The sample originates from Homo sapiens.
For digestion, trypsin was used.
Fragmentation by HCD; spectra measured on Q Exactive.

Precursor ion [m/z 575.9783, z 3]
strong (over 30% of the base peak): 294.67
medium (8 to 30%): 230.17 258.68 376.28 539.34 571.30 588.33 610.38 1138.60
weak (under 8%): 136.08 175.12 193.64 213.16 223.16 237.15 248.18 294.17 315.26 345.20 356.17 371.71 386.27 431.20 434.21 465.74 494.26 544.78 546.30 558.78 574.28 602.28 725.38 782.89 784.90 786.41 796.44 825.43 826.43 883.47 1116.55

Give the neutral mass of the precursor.
The expression (m/z − 1.00728) × 3 evaluates to 1724.913 Da.

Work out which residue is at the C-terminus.
Lysine, symbol K.

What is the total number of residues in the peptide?
12 amino acid residues.

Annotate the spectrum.
b3(2+) 294.67, y1 376.28, b3 588.33, y3 610.38, tag ion 230.17, y2 539.34, b3-NH3 571.30, y9 1138.60, y5 796.44, b9(2+) 558.78, immonium Y 136.08, y6 883.47, b6-NH3 826.43, b1 386.27, b2(2+) 237.15, b8(2+) 494.26, b1(2+) 193.64, b5-NH3 725.38, b7(2+) 465.74, b9 1116.55, b5(2+) 371.71

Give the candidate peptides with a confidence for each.
(tmt)-RSDPGTSGEAYK(tmt) - secure

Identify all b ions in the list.
b1, b2, b3, b5, b7, b8 and b9.

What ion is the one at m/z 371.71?
The peak at m/z 371.71 belongs to b5(2+), i.e. the first 5 residues (RSDPG), charge 2+.

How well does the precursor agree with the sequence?
theoretical_mz=575.9772; error=+1.8 ppm.

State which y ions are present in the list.
y1, y2, y3, y5, y6 and y9.